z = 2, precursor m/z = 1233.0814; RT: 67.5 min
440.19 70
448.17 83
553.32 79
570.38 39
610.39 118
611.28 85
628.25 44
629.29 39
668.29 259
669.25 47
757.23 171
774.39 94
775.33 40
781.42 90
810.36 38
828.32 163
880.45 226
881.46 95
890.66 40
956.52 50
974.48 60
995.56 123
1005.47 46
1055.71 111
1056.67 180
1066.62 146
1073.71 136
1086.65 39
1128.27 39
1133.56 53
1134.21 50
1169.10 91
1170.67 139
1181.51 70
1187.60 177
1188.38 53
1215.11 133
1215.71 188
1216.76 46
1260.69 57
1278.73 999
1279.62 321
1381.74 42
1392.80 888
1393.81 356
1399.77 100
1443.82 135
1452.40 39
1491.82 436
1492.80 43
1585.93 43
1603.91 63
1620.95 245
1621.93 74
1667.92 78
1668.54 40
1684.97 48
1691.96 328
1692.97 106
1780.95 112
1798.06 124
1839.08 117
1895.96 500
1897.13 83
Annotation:
- y4, 448.17
- y6 +GY, 668.29
- y7 +L, 781.42
- y8 +V, 880.45
- y9 +D, 995.56
- y10 +A, 1066.62
- y11 +D, 1181.51
- y12 +P, 1278.73
- y13 +N, 1392.80
- y14 +V, 1491.82
- y15 +E, 1620.95
- y16 +A, 1691.96
- y17 +F, 1839.08
- y18 +G, 1895.96
- y21^2 +QEL, 1133.56
- y22^2 +A, 1169.10
- b5, 570.38
- b7 +GF, 774.39
- b9 +AE, 974.48
- b10 +V, 1073.71
- b11 +N, 1187.60
- b13 +PD, 1399.77
- b15 +AD, 1585.93
- b16 +V, 1684.97
- b17 +L, 1798.06
- y12-18, 1260.69
- y15-17, 1603.91
- b4-17, 440.19
- b5-17, 553.32
- b6-17, 610.39
- b8-17, 828.32
- b9-18, 956.52
- b10-18, 1055.71
- b10-17, 1056.67
- b11-17, 1170.67
- b13-18, 1381.74
- b16-17, 1667.92
- b17-17, 1780.95
- y6 isotope, 669.25
- b7 isotope, 775.33
- y8 isotope, 881.46
- y12 isotope, 1279.62
- y13 isotope, 1393.81
- y14 isotope, 1492.80
- y15 isotope, 1621.93
- y16 isotope, 1692.97
- y18 isotope, 1897.13
Candidate sequences:
* QAQELGFAEVNPDADVLGYDSAR [0.99]
Mass error: -1.0 ppm
Matched intensity: 87%
Backbone bonds with an ion: 16 of 22
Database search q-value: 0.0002
Protein: Homoserine dehydrogenase (hom1, Q18B25)
Species: Clostridioides difficile

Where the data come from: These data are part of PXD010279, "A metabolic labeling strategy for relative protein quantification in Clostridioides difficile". The sample was sourced from Clostridioides difficile 630. Conditions of this sample: strain: 630Δerm; material: cells; extract: cytosolic protein fraction; medium: brain heart infusion (BHI) complex medium; time: late exponential phase; internal standard: 15N-labelled cells grown on 15N-CDCM. The protease here was trypsin. The fragmentation method was CID, and the measurements were made on LTQ Orbitrap Velos. Fragment tolerance: 0.5 m/z.